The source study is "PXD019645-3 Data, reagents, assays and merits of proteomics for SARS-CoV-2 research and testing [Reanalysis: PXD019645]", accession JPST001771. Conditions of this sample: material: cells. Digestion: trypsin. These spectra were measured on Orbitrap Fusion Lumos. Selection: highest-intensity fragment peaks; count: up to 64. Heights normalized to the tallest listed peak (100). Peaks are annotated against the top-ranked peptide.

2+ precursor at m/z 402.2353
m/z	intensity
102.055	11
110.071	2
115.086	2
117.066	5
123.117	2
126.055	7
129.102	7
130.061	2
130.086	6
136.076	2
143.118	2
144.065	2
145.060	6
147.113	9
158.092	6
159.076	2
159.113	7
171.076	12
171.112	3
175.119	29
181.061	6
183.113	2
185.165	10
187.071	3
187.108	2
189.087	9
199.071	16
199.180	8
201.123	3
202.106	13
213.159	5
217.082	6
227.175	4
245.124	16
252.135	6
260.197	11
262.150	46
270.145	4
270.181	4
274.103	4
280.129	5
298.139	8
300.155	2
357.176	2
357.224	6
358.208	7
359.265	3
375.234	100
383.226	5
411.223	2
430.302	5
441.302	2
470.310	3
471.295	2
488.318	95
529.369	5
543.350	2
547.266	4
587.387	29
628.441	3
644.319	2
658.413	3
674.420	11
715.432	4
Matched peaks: 175.119 [y1 +R] | 262.150 [y2 +S] | 375.234 [y3 +I] | 488.318 [y4 +I] | 587.387 [y5 +V] | 674.420 [y6 +S] | 217.082 [b2 +ES] | 158.092 [y1-NH3] | 245.124 [y2-NH3] | 357.224 [y3-H2O] | 358.208 [y3-NH3] | 470.310 [y4-H2O] | 471.295 [y4-NH3] | 199.071 [b2-H2O] | 298.139 [b3-H2O] | 411.223 [b4-H2O] | 102.055 [a1] | 189.087 [a2] | 159.113 [internal SV-CO] | 183.113 [internal IS-H2O] | 185.165 [internal VI-CO] | 187.108 [internal SV] | 199.180 [internal II-CO] | 201.123 [internal IS] | 213.159 [internal VI] | 227.175 [internal II]
Best hit: ESVIISR (0.99)
Mods: none | Chemical formula: C34H62N10O12 | Share of listed intensity explained: 72% | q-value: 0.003